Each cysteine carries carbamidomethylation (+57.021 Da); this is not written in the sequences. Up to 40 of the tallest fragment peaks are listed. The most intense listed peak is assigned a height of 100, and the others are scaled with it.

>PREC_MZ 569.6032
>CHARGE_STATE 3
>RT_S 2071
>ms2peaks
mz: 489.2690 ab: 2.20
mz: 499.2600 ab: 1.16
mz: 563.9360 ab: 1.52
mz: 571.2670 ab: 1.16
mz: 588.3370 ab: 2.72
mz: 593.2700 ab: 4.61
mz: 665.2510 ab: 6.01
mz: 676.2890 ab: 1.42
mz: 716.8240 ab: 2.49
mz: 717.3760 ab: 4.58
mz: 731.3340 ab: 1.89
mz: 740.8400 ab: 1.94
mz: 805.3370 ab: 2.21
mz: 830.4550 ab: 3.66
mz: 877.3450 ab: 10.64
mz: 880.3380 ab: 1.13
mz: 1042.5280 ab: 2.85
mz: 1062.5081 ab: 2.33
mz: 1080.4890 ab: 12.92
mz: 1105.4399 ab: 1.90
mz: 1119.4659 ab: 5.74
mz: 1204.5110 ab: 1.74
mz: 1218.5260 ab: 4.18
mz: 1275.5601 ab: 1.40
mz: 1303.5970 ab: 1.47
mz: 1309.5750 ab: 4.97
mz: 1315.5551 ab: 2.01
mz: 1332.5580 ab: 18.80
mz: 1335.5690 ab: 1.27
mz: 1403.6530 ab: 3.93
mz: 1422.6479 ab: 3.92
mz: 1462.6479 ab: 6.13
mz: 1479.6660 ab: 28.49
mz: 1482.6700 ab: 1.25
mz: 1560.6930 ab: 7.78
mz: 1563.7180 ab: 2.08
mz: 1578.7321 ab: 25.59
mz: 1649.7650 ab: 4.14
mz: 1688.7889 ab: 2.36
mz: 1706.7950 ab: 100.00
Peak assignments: y(4) 489.2690 | y(5) 588.3370 | y(6) 717.3760 | y(7) 830.4550 | y(9) 1042.5280 | y(11) 1309.5750 | y(12) 1422.6479 | y(13) 1479.6660 | y(14) 1578.7321 | y(15) 1649.7650 | b(7) 665.2510 | b(9) 877.3450 | b(11) 1119.4659 | b(12) 1218.5260 | b(13) 1332.5580 | b(15) 1560.6930 | y(13)-NH3 1462.6479 | y(13)-H2O(2+) 731.3340 | b(13)-NH3 1315.5551 | parent-NH3(3+) 563.9360 | parent 1706.7950
Putative IDs:
#1 GAVGINDPDIEVNVEK and a calcium ion in place of two protons (+37.947 Da), position not fixed by the fragments (confidence 0.90)
Taxon: Flavobacterium johnsoniae | Observed mass: 1705.788 Da

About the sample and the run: Taxonomy: Flavobacterium johnsoniae. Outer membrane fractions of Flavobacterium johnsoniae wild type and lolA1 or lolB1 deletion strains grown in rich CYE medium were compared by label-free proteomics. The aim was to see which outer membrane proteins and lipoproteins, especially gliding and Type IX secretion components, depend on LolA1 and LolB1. The digesting enzyme was trypsin. The measurements were made on timsTOF Pro.